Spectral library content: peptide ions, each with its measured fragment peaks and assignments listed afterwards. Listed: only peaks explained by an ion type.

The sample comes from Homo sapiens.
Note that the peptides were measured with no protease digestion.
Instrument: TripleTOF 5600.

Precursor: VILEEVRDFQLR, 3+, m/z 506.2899
175.115	4 y(1);
185.167	8 a(2);
213.161	8 b(2);
371.211	3 internal VRD;
563.336	8 y(4);
652.848	75 y(10) 2+;
678.360	4 y(5);
709.406	7 y(11) 2+;
817.433	5 y(6)-NH3;
933.505	4 y(7);
1045.576	4 y(8)-NH3;
1062.567	6 y(8);
1174.584	3 y(9)-NH3;
1191.611	14 y(9);
1304.729	100 y(10);
1417.783	18 y(11);
1516.851	26 prec
Probability: 99%